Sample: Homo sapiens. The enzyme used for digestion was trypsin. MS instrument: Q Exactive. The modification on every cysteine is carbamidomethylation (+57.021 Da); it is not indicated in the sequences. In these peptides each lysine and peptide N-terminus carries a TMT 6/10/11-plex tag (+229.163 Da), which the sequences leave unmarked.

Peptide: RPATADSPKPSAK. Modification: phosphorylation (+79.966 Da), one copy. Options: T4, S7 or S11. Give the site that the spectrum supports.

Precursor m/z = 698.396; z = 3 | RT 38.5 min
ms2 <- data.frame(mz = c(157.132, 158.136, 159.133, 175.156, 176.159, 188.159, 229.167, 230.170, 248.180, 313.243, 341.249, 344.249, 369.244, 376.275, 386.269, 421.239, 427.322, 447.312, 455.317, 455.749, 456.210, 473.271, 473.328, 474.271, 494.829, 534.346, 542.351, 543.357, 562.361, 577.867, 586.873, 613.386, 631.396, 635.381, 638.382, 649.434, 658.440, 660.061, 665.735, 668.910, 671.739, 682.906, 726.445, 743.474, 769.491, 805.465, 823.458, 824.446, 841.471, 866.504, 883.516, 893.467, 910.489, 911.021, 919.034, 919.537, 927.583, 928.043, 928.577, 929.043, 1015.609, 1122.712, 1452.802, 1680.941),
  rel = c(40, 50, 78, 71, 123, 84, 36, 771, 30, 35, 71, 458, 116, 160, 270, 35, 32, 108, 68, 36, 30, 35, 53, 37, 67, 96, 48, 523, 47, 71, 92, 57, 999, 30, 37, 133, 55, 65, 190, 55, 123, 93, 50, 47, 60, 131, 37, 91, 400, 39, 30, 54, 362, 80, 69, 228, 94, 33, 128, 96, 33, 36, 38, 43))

The modification is on S7: RPATADS[+79.9663]PKPSAK. Placement on S7 fits b6^2+ at 421.239, b5 at 726.445 and b6 at 841.471; placement on T4 does not. The evidence from y5^2+ at 494.829, y6^2+ at 543.357 and y4 at 631.396 fits S7 and not S11.

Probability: 0.99
Peak annotations: 631.396 is y4, 230.170 is intact tag, 543.357 is y6^2+, 841.471 is b6, 910.489 is b7-H3PO4, 386.269 is b1, 665.735 is prec-H3PO4^3+, 376.275 is y1, 805.465 is y12-H3PO4^2+, 447.312 is y2, 534.346 is y3, 682.906 is b9-H3PO4^2+, 824.446 is b6-NH3, 577.867 is y7-H3PO4^2+, 455.317 is PK internal, 494.829 is y5^2+, 613.386 is y4-H2O, 726.445 is b5, 542.351 is KPS internal, 823.458 is b6-H2O, 638.382 is b4-NH3, 455.749 is b7-H3PO4^2+, 421.239 is b6^2+, 427.322 is PK-CO internal, 456.210 is PATAD internal, 635.381 is y8-H3PO4^2+